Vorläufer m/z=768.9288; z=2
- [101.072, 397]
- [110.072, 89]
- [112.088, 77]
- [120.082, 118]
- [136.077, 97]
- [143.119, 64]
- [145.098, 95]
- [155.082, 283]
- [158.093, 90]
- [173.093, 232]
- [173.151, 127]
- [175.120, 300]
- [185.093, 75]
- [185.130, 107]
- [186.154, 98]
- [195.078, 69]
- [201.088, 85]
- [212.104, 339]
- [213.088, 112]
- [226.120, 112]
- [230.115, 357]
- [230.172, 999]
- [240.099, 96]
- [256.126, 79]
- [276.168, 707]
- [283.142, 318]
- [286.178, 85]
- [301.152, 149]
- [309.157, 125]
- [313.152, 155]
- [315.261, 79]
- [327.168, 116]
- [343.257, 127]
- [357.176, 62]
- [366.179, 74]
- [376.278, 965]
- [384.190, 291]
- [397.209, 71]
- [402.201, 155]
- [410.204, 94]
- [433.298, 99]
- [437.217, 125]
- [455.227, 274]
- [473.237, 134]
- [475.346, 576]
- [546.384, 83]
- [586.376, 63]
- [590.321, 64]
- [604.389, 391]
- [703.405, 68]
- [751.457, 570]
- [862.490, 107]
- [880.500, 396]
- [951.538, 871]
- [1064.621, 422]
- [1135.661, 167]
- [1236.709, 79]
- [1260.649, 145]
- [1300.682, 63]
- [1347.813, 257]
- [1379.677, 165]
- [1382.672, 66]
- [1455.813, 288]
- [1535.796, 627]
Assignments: Imm-Q at 101.072, Imm-F at 120.082, a(2) at 145.098, b(2)-H2O at 155.082, b(2) at 173.093, internal-AI at 185.130, internal-AE at 201.088, internal-TQ-H2O at 212.104, internal-TQ at 230.115, cleaved tag at 230.172, b(3)-H2O at 283.142, internal-TAI at 286.178, b(3) at 301.152, y(1) at 376.278, b(4)-H2O at 384.190, b(4) at 402.201, b(5)-H2O at 455.227, b(5) at 473.237, y(2) at 475.346, y(3)-H2O at 586.376, y(3) at 604.389, y(4) at 751.457, y(5)-H2O at 862.490, y(5) at 880.500, y(6) at 951.538, y(7) at 1064.621, y(8) at 1135.661, y(9) at 1236.709
Best match: ATQTAIAEFEVK(+229.16)
Probability: 99%
Formula: C66[13C]4H114N15[15N]O22 | Calculated monoisotopic mass: 1535.8398 Da | Cleavages seen: 10 of 11 | From protein: Large ribosomal subunit protein bL9 (rplI, Q0K9E8) | Taxon: Cupriavidus necator | Order not shown by the fragments: A1-T2

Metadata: This one is from Cupriavidus necator H16. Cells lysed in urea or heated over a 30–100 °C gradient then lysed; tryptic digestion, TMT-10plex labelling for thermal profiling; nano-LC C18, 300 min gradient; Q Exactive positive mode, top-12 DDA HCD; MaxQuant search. Experimental condition: strain: H16; material: cells. The digesting enzyme was trypsin. The data come from Q Exactive. Fragment peaks have been charge-reduced to 1+ wherever their charge could be determined.